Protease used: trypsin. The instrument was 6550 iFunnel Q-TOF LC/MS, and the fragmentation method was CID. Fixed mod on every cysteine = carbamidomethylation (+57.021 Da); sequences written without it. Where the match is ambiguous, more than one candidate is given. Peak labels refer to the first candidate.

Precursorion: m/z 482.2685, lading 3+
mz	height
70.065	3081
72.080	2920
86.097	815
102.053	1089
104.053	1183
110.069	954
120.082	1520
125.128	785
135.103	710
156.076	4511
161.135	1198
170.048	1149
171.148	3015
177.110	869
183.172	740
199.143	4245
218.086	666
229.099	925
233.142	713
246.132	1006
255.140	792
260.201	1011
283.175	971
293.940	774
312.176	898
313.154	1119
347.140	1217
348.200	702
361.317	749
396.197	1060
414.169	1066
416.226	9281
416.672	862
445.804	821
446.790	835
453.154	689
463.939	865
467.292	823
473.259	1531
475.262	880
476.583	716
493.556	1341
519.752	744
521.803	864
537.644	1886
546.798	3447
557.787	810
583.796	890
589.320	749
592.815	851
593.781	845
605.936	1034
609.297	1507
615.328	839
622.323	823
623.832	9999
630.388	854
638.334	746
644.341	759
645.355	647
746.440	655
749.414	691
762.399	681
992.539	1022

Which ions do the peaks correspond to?
y1 +H 156.076; y2 +V 255.140; y4 +IV 467.292; y6++ +PM 348.200; y10++ 546.798; y12++ +PG 623.832; y12+++ 416.226; b2 +VV 199.143; b7 622.323; b13++ 645.355; y12-NH3++ 615.328; a2 171.148; int(PM) 229.099; imm P 70.065; imm V 72.080; imm L/I 86.097; imm M 104.053; imm H 110.069

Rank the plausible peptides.
VVPGPGDKPMIVVH (very high)